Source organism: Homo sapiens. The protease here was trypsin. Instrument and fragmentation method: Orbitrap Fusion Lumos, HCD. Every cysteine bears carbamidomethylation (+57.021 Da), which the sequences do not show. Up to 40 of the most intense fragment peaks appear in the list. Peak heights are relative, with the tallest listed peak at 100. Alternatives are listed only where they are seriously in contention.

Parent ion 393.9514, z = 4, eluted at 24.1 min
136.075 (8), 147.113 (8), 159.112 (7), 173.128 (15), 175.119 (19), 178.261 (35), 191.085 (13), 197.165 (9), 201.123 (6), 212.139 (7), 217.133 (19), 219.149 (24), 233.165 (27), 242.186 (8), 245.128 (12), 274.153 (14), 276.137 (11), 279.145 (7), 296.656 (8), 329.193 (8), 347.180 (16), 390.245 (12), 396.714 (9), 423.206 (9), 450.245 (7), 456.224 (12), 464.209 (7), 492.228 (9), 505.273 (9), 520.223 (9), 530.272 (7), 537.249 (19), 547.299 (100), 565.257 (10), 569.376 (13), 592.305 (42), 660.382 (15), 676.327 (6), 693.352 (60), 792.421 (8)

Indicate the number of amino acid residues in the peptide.
Length: 13 residues.

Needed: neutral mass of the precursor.
Using (m/z − 1.00728) × 4, the mass is 1571.776 Da.

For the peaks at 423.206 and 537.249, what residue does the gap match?
They sit 114.043 apart, and that matches asparagine (N) (residue mass 114.043).

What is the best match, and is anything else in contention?
* M[Oxidation]KFNPFVTSDRSK, probability 99%

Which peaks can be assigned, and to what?
147.11: y1
212.14: b2-CH4SO
276.14: b2
296.66: y5 2+
347.18: y6 2+
390.25: y3
396.71: y7 2+
423.21: b3
505.27: y4
520.22: b4-NH3
537.25: b4
592.31: y5
676.33: y6-NH3
693.35: y6
792.42: y7

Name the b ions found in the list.
b2, b3 and b4.

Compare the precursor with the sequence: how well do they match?
Calculation gives m/z 393.9514, hence an error of -0.1 ppm.

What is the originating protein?
Ribosomal protein uL24-like (RPL26L1, Q9UNX3), residues 1 to 13; the same sequence is also encoded elsewhere (other genes: 1).

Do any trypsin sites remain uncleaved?
2, located after K2 and R11.